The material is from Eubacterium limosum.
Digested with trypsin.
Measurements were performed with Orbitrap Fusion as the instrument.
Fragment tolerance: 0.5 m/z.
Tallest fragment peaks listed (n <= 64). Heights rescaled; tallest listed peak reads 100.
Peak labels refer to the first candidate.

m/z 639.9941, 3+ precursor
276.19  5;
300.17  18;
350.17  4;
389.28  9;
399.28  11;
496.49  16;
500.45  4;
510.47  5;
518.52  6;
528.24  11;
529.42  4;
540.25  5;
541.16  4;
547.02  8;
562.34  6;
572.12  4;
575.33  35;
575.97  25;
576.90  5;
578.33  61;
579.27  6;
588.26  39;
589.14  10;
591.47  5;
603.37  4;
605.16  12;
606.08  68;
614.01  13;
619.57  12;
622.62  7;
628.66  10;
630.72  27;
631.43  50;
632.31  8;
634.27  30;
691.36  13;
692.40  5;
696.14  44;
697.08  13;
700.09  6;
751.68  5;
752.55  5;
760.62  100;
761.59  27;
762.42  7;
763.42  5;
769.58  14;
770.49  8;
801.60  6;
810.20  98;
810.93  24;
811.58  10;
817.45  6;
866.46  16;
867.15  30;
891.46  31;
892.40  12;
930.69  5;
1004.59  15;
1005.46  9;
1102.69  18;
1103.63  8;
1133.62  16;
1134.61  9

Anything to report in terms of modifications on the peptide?
No modification to report.

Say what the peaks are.
ion	m/z
y(2)	276.19
b(3)	300.17
b(4)	399.28
y(8)^2	496.49
b(5)	528.24
b(5) iso1	529.42
y(9)^2	547.02
y(10)^2	575.33
y(15)^3	578.33
precursor-H2O^3	634.27
y(12)^2	696.14
b(13)^2	700.09
y(13)^2	760.62
b(7)	769.58
b(7) iso1	770.49
y(14)^2	810.20
y(15)^2	866.46

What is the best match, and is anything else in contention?
GEIVEIQGTGEERPFTR
Certainty: almost certain

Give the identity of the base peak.
The peak at m/z 760.62 is assigned to y(13)^2, which represents the last 13 residues (EIQGTGEERPFTR), charge 2+.

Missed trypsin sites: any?
Count: 0.

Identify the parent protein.
Ribonuclease PH (rph, A0ABT5UP57), residues 196 to 212.

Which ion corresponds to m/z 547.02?
The peak at m/z 547.02 is y(9)^2: the last 9 residues (TGEERPFTR), charge 2+.